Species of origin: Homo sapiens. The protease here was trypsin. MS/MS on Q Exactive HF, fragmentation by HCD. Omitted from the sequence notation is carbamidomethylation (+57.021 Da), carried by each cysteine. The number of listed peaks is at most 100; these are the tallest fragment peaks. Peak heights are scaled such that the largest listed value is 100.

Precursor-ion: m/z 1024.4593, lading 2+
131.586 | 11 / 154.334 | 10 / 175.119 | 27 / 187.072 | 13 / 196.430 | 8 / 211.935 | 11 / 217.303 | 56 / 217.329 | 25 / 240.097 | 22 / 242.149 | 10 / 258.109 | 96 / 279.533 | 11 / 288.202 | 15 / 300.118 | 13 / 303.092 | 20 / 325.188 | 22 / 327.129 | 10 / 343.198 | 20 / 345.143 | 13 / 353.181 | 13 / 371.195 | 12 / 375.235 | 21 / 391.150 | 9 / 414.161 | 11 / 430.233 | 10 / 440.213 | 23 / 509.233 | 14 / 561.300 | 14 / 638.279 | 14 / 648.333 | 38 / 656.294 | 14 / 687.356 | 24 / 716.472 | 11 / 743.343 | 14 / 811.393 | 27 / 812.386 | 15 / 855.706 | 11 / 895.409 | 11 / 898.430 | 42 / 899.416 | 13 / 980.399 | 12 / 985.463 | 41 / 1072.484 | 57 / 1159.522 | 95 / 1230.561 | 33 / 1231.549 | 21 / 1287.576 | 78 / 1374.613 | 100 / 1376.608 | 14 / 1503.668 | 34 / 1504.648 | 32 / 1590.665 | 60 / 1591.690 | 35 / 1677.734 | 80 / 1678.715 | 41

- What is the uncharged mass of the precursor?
  2046.904 Da, which is the difference m/z − 1.00728 multiplied by 2.

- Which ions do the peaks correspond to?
  175.119 y1, 288.202 y2, 375.235 y3, 561.300 y5, 648.333 y6, 811.393 y7, 898.430 y8, 985.463 y9, 1072.484 y10, 1159.522 y11, 1230.561 y12, 1287.576 y13, 1374.613 y14, 1503.668 y15, 1677.734 y17, 187.072 b2, 258.109 b3, 371.195 b4, 240.097 b3-18, 353.181 b4-18, 440.213 b5-18, 656.294 b7-18, 343.198 a4, 242.149 internal-GAL, 345.143 internal-ESGA

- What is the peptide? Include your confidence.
  EGALSSESGASSSSYSGESLR [99%]

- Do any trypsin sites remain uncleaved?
  None.

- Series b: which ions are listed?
  b2, b3 and b4.

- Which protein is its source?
  Coiled-coil domain-containing protein 177 (CCDC177, Q9NQR7), residues 241 to 261.

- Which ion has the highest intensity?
  The peak at m/z 1374.613 belongs to y14, i.e. the last 14 residues (SGASSSSYSGESLR), charge 1+.